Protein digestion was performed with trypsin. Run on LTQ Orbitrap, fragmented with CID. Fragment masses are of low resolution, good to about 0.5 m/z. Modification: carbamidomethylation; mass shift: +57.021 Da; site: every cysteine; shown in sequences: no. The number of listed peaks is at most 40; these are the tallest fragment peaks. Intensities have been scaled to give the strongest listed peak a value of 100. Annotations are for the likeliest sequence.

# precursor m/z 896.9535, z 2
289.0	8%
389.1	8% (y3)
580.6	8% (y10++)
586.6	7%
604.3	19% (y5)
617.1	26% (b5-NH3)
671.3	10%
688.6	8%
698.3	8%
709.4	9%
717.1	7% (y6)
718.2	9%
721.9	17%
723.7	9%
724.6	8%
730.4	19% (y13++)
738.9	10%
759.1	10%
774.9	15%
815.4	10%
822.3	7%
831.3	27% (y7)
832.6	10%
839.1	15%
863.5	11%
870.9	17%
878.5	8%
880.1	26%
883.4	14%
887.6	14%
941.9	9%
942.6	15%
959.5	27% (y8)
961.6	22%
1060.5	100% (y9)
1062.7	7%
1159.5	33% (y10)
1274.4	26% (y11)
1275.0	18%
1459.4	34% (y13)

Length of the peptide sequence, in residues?
Residues: 15.

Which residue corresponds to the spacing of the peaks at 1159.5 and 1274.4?
The gap comes to 114.9. The residue that fits is aspartate (D), residue mass 115.0.

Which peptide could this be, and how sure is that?
WFGQDVTQNINTELK (99%)

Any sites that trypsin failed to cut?
Missed cleavages: none.

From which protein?
ABC transporter substrate-binding protein (fliY_2, A0A1F2PE29, Acetobacterium wieringae), residues 257 to 271.